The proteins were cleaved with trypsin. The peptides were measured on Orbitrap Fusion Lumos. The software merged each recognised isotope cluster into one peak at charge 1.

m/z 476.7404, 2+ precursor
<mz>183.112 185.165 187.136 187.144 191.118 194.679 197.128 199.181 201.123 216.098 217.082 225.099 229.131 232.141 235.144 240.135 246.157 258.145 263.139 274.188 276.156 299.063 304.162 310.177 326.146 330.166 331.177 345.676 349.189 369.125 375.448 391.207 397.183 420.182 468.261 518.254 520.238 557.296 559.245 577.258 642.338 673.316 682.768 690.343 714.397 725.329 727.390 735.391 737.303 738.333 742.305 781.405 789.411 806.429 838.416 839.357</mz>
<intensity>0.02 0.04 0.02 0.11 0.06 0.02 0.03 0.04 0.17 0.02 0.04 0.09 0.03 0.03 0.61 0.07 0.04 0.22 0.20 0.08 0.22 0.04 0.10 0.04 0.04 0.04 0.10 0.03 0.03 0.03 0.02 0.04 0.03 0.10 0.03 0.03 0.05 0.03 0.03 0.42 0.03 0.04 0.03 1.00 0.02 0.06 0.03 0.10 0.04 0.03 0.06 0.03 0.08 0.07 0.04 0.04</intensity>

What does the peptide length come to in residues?
8 residues.

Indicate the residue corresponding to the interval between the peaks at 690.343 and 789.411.
Here the gap is 99.068, a match for valine (V) with its residue mass of 99.068.

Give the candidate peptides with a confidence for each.
YVIGSEER (99%)

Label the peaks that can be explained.
690.34 -> y6; 235.14 -> a2; 577.26 -> y5; 258.15 -> int. IGS; 263.14 -> b2; 304.16 -> y2; 789.41 -> y7; 240.14 -> int. IGS-18; 520.24 -> y4; 673.32 -> y6-17; 217.08 -> int. SE; 559.25 -> y5-18; 345.68 -> y6^2

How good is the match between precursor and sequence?
The mass error is +0.1 ppm, as the calculated m/z is 476.7404.

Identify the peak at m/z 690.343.
The ion at m/z 690.343 is y6, corresponding to the last 6 residues (IGSEER), charge 1+.

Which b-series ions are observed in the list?
b2.